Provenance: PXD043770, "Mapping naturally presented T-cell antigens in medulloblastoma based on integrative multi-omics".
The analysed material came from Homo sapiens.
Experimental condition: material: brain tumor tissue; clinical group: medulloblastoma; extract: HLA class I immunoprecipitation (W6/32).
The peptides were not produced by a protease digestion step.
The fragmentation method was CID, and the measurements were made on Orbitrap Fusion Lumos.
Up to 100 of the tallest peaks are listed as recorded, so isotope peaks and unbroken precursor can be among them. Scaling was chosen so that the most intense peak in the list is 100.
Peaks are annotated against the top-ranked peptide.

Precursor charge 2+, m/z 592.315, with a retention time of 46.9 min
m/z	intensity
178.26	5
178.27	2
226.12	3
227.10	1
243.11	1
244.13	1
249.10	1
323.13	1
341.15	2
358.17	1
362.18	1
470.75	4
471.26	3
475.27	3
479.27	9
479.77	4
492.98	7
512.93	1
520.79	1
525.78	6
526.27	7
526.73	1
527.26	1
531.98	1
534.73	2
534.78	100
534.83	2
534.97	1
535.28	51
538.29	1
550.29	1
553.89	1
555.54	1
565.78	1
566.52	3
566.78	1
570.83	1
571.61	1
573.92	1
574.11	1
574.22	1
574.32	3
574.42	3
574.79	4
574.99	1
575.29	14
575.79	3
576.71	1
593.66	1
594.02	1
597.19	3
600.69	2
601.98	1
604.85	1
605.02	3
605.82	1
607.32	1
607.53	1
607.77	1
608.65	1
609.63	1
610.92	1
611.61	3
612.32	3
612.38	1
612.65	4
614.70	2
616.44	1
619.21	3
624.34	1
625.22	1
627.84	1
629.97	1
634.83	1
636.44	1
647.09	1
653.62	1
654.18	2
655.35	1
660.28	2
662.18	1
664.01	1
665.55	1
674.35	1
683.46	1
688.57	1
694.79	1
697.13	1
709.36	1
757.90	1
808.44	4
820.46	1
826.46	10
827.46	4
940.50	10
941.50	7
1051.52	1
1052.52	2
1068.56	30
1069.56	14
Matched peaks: 244.13 [y2], 358.17 [y3], 709.36 [y6], 249.10 [b2], 362.18 [b3], 475.27 [b4], 612.32 [b5], 826.46 [b7], 940.50 [b8], 470.75 [b8^2], 1068.56 [b9], 534.78 [b9^2], 226.12 [y2-H2O], 227.10 [y2-NH3], 341.15 [y3-NH3], 808.44 [b7-H2O], 1051.52 [b9-NH3], 525.78 [b9-H2O^2], 526.27 [b9-NH3^2], 243.11 [internal NQ], 471.26 [b8^2 13C], 535.28 [b9^2 13C], 827.46 [b7 13C], 941.50 [b8 13C], 1069.56 [b9 13C]
Interpretation: [-17.0265]-QHLLHTLNQP - almost certain, 99%
PTMs: cyclisation to pyroglutamate on the N-terminus
Theoretical neutral mass: 1182.6146 Da
Source protein: Alpha-1-antiproteinase (SERPINA1, P34955)
Location: 119-128
Measured neutral mass: 1182.615 Da